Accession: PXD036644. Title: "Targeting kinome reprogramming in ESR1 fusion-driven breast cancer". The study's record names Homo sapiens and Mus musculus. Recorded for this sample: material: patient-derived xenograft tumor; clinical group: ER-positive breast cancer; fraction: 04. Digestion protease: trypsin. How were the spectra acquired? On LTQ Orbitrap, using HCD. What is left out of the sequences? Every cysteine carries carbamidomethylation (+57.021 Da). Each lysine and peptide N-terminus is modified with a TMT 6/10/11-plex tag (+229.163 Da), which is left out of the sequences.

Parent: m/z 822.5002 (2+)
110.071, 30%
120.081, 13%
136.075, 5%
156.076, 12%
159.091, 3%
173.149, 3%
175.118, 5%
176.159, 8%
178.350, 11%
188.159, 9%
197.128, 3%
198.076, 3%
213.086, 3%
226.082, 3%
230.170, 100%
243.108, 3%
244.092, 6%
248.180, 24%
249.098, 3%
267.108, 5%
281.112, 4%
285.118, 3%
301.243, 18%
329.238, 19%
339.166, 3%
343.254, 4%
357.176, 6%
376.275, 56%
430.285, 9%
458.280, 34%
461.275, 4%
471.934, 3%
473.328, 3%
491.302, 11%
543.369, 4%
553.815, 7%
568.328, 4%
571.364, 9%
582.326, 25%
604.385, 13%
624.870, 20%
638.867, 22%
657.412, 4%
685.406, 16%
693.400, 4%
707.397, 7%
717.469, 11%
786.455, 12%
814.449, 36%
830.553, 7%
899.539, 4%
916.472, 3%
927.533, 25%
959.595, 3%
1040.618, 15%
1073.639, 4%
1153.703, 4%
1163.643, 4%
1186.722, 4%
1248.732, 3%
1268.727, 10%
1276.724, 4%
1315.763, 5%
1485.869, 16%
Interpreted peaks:
mz,ion
376.275,y1 +K
491.302,y2 +D
604.385,y3 +I
717.469,y4 +L
830.553,y5 +L
959.595,y6 +E
685.406,b4
814.449,b5 +E
927.533,b6 +L
1040.618,b7 +L
1153.703,b8 +I
1268.727,b9 +D
230.170,intact tag
Leading candidate: GERLELLIDK
Confidence in the match: 90%
Other contenders: -
Modified residues: only the fixed ones
Elemental formula: C68[13C]8H132N16[15N]2O21
Bonds covered: 6 of 9
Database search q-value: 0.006